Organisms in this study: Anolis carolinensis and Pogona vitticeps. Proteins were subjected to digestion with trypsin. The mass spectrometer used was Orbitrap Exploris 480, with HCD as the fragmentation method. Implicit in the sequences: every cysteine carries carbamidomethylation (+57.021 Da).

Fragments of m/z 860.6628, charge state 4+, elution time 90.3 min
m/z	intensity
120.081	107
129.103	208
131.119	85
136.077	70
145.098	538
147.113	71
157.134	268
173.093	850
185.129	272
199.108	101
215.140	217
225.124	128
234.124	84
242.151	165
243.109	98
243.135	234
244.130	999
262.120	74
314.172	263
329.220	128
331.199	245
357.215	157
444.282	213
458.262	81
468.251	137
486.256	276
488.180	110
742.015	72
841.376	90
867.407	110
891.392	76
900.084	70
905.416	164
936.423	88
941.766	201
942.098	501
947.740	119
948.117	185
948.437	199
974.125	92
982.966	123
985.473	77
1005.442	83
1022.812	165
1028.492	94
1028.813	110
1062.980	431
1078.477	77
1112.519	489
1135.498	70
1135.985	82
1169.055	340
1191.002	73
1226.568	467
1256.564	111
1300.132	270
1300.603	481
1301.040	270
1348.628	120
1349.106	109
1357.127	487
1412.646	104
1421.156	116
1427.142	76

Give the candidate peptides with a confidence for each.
{"TAALEIQNFDIVCNAVWTSRDRCCDIPSK": "very high"}

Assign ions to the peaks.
{"147.113": "y(1)", "331.199": "y(3)", "444.282": "y(4)", "982.966": "y(16)²⁺", "1062.980": "y(17)²⁺", "1112.519": "y(18)²⁺", "742.015": "y(18)³⁺", "1169.055": "y(19)²⁺", "1226.568": "y(20)²⁺", "1357.127": "y(22)²⁺", "1421.156": "y(23)²⁺", "985.473": "y(24)³⁺", "1028.492": "y(25)³⁺", "173.093": "b(2)", "244.130": "b(3)", "357.215": "b(4)", "486.256": "b(5)", "129.103": "y(1)-H2O", "314.172": "y(3)-NH3", "1348.628": "y(22)-NH3²⁺", "1412.646": "y(23)-NH3²⁺", "468.251": "b(5)-H2O", "145.098": "a(2)", "329.220": "a(4)", "458.262": "a(5)", "157.134": "int. AL-CO", "185.129": "int. AL", "215.140": "int. LE-CO", "225.124": "int. LE-H2O", "234.124": "int. NF-CO", "242.151": "int. IQ", "243.109": "int. QN", "243.135": "int. LE", "262.120": "int. NF", "120.081": "imm F"}

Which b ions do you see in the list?
b2, b3, b4 and b5.

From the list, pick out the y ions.
y1, y3, y4, y16, y17, y18, y19, y20, y22, y23, y24 and y25.

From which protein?
Collagen alpha-1(XII) chain isoform X1 (COL12A1, A0ABM5GDJ7, Pogona vitticeps), residues 2702 to 2730.

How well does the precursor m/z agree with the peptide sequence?
Error +3.0 ppm vs. calculated m/z 860.6602.